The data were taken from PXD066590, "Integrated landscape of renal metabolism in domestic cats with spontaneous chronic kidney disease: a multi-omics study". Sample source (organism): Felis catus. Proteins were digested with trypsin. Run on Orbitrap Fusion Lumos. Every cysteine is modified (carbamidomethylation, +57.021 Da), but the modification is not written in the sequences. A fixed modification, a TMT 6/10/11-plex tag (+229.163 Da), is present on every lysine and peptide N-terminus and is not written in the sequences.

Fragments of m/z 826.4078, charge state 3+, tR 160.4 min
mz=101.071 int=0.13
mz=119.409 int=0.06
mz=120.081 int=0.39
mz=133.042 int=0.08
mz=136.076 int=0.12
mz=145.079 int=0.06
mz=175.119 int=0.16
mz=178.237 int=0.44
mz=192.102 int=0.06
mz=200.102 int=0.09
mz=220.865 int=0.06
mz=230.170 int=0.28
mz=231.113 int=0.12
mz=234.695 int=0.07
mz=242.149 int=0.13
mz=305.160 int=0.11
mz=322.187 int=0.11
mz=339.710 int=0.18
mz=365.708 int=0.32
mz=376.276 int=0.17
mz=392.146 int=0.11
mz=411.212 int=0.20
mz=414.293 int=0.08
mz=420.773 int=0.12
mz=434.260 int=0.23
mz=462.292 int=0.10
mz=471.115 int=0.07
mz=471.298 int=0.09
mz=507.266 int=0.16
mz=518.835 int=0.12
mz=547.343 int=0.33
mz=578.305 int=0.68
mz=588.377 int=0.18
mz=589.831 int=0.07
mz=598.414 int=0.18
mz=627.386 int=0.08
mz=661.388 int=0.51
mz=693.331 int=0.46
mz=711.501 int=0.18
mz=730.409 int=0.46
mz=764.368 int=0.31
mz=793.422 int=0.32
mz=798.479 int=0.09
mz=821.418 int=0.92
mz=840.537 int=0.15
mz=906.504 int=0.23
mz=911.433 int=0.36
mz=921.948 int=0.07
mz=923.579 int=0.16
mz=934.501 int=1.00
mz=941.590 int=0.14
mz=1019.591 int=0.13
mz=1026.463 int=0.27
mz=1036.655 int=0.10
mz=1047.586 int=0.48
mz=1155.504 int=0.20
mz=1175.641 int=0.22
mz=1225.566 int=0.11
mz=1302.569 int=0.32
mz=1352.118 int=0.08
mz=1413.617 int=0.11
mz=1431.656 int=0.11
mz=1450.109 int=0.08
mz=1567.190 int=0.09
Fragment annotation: 934.501 [b6] | 821.418 [b5] | 578.305 [y5] | 661.388 [b4] | 1047.586 [b7] | 693.331 [y6] | 120.081 [imm(F)] | 911.433 [y8] | 547.343 [b3] | 1302.569 [y11] | 793.422 [a5] | 764.368 [y7] | 230.170 [tag ion] | 1026.463 [y9] | 434.260 [b2] | 906.504 [a6] | 1175.641 [b8] | 1155.504 [y10] | 507.266 [y4] | 175.119 [y1] | 242.149 [int IQ] | 101.071 [imm(Q)] | 1019.591 [a7] | 1413.617 [y12-NH3] | 322.187 [y2] | 392.146 [int FED] | 305.160 [y2-NH3] | 133.042 [imm(C(cam))]
Ranked matches: {"FGINCLIQFEDFAN(deam)ANAFR": "99%"}
PTMs: deamidation on N14; Elemental formula: C110[13C]4H166N27[15N]O32S; Precursor error: -1.3 ppm; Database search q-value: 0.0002; From protein: Malic enzyme (ME3, A0ABI7YKI8); Organism: Felis catus; Observed mass: 2476.202 Da